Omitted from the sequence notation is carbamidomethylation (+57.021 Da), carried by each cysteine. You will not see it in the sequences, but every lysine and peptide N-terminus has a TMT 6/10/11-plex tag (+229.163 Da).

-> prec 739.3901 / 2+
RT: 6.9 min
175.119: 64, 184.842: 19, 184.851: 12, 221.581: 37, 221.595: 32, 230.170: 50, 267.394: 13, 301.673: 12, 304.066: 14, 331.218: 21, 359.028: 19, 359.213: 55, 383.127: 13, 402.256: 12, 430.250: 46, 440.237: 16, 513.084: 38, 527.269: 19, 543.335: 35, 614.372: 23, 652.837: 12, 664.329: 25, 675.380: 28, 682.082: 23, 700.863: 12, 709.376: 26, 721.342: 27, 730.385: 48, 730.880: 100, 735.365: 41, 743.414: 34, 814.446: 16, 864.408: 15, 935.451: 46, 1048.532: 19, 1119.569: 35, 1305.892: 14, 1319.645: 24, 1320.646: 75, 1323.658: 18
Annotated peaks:
- 175.119: y1 +R
- 440.237: y3 +HQ
- 527.269: y4 +S
- 664.329: y5 +H
- 735.365: y6 +A
- 864.408: y7 +E
- 935.451: y8 +A
- 1048.532: y9 +I
- 1119.569: y10 +A
- 359.213: b1 +E
- 430.250: b2 +A
- 543.335: b3 +I
- 614.372: b4 +A
- 743.414: b5 +E
- 814.446: b6 +A
- 331.218: a1
- 402.256: a2
- 730.385: prec-H2O++
- 730.880: prec-NH3++
- 230.170: whole tag
Top candidate: EAIAEAHSHQR (very strong, 99%)
Modified residues: only the fixed ones
Molecular formula: C59[13C]4H101N20[15N]O20
Monoisotopic mass: 1476.7636 Da
Mass error: +1.4 ppm
Explained intensity: 61%
Taxon: Oceanidesulfovibrio marinus
Residues the ladder does not order: H9-Q10

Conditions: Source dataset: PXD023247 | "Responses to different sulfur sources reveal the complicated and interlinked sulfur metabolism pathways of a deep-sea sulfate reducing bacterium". Source organism: Oceanidesulfovibrio marinus. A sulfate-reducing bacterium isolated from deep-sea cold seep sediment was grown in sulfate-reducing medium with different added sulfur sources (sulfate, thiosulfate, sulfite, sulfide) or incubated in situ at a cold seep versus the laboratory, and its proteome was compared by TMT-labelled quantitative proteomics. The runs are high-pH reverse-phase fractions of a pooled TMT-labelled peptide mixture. Sample details: run type: fraction series; strain: CS1; material: cells. The sample was digested using trypsin. Fragmentation: HCD; instrument: Q Exactive Plus.